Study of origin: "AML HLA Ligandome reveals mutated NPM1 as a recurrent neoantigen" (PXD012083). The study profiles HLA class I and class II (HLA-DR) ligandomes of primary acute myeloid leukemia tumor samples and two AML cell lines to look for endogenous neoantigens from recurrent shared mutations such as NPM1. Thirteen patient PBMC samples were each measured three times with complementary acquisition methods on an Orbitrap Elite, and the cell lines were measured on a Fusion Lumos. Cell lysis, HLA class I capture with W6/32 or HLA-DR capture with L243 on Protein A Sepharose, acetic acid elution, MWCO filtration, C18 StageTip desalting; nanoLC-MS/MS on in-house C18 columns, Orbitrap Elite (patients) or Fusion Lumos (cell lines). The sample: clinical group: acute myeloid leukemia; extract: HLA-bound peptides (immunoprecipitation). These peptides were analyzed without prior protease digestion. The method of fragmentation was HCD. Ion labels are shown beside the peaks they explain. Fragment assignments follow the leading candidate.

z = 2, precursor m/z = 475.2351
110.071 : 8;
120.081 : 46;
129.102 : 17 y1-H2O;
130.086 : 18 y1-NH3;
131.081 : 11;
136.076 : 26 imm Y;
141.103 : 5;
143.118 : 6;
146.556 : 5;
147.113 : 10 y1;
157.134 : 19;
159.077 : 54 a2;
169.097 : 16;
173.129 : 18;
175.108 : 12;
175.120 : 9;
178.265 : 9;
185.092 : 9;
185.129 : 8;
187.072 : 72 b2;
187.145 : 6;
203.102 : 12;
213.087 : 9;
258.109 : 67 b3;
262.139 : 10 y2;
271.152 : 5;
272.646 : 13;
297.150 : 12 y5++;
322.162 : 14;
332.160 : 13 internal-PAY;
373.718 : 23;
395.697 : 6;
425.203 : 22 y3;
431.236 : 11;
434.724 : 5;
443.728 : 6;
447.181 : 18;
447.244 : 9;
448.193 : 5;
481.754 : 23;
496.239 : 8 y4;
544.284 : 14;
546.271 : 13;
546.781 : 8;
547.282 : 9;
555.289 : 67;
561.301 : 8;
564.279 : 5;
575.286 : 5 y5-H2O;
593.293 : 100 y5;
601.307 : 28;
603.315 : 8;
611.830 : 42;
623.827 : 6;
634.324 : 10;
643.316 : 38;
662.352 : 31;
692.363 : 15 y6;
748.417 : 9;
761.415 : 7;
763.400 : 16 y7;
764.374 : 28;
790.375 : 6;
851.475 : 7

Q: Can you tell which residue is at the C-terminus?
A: Lysine (K)

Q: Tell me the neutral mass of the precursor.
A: Taking the proton mass 1.00728 off the m/z and then multiplying by 2 gives 948.456 Da.

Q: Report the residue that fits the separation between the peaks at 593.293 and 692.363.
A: Taking the difference yields 99.070, in agreement with valine (V), residue mass 99.068.

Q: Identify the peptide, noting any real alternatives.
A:
- DAAVPAYDK: near certain, 99%

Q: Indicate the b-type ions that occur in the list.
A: b2 and b3.